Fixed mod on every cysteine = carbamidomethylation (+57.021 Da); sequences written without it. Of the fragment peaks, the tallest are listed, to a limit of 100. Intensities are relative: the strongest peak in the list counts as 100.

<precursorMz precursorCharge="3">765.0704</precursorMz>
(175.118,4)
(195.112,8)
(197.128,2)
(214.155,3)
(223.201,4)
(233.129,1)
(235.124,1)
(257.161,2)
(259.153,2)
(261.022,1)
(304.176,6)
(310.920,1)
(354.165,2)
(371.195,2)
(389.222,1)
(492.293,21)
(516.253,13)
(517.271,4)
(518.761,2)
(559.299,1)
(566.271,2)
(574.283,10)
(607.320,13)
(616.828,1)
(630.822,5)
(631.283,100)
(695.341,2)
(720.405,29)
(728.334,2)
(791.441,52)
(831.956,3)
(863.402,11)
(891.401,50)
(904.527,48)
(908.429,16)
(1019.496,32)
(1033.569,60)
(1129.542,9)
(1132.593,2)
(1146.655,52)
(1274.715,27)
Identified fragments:
m/z 175.12: y_1
m/z 492.29: y_4
m/z 607.32: y_5
m/z 720.41: y_6
m/z 791.44: y_7
m/z 904.53: y_8
m/z 1033.57: y_9
m/z 1146.66: y_10
m/z 1274.72: y_11
m/z 831.96: y_14^2
m/z 304.18: b_2
m/z 516.25: b_4
m/z 631.28: b_5
m/z 728.33: b_6
m/z 891.40: b_7
m/z 1019.50: b_8
m/z 574.28: b_9^2
m/z 630.82: b_10^2
m/z 695.34: b_11^2
m/z 1129.54: b_9-H2O
m/z 863.40: a_7
m/z 257.16: internal-KQ
m/z 371.20: internal-QIE
Best hit: RFPDDPYKQIELAIDAVFR
Reliability: 99%
Alternatives: none
Calculated monoisotopic mass: 2292.1903 Da
Mass error: -0.4 ppm
Share of listed intensity explained: 91%
Bond coverage: 14 of 18
Species: Nitrososphaera viennensis
Measured neutral mass: 2292.189 Da

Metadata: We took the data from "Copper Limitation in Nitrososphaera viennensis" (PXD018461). This sample is of Nitrososphaera viennensis EN76 origin. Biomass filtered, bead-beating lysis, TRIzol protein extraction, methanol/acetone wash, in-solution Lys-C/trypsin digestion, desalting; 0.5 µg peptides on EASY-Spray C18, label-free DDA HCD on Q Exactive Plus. The sample: strain: EN76; material: cells; treatment: copper limitation (TETA chelator); time: 13 days; extract: TRIzol protein extract. Protein cleavage by trypsin. Measured on Q Exactive Plus. These are deconvoluted peaks, so an ion of higher charge, the precursor included, can appear at its 1+ m/z.